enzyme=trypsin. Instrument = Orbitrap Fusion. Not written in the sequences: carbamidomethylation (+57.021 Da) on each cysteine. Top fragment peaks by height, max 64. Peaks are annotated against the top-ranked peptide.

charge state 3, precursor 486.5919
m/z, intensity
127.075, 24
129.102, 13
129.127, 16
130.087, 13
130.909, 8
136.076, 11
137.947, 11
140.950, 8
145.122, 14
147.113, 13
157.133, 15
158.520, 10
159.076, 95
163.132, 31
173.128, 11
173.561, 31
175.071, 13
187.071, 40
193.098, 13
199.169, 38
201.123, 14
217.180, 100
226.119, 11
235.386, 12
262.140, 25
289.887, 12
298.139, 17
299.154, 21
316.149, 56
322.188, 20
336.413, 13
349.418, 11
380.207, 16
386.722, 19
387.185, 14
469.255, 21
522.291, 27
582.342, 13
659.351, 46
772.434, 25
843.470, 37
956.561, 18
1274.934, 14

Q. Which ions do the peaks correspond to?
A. 129.102 -> y1-H2O; 130.087 -> y1-NH3; 147.113 -> y1; 159.076 -> a2; 187.071 -> b2; 262.140 -> y2; 298.139 -> int. LSD-H2O; 316.149 -> int. LSD; 322.188 -> int. AIH; 386.722 -> y6^2; 387.185 -> b4; 469.255 -> int. AIHF; 522.291 -> y4; 659.351 -> y5; 772.434 -> y6; 843.470 -> y7; 956.561 -> y8

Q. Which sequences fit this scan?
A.
- DALSDLAIHFLDK 99%